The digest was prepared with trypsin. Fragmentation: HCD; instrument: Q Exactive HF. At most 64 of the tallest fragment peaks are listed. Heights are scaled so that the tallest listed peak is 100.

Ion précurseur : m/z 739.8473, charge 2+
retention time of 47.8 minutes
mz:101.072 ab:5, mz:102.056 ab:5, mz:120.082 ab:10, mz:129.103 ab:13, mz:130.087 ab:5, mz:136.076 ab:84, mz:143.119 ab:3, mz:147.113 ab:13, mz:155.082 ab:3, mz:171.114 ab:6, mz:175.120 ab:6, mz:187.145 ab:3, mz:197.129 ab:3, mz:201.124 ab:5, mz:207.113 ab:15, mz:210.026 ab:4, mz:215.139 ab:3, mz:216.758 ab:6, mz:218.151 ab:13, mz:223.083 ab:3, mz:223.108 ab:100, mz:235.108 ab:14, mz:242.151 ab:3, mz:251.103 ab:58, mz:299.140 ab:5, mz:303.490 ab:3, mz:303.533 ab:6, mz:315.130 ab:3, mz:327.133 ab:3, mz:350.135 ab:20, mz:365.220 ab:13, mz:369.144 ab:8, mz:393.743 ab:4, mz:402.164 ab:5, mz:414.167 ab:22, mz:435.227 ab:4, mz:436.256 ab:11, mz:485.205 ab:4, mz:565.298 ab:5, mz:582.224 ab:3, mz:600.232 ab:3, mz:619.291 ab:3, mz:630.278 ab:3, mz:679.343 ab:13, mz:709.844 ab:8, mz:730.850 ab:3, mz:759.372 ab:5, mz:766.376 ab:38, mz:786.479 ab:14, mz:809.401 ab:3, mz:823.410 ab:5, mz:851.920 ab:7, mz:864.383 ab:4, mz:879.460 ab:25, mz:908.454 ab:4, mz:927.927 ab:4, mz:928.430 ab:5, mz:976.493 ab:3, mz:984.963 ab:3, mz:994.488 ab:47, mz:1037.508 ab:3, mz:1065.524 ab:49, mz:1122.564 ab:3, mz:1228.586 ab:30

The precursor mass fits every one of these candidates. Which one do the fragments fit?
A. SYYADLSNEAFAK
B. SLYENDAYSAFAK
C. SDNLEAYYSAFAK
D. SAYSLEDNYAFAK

Answer: A
How many b and y ions match? 15 for A, 5 for B, 5 for C and 4 for D.

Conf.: 99%
Ion assignments: 147.113 y1 | 218.151 y2 | 365.220 y3 | 436.256 y4 | 565.298 y5 | 679.343 y6 | 766.376 y7 | 879.460 y8 | 994.488 y9 | 1065.524 y10 | 1228.586 y11 | 251.103 b2 | 414.167 b3 | 485.205 b4 | 600.232 b5 | 129.103 y1-H2O | 130.087 y1-NH3 | 201.124 y2-NH3 | 582.224 b5-H2O | 223.108 a2 | 207.113 int. YA-CO | 235.108 int. YA | 299.140 int. YY-CO | 315.130 int. NEA | 327.133 int. YY | 350.135 int. YAD | 402.164 int. SNEA | 102.056 immonium E | 120.082 immonium F | 136.076 immonium Y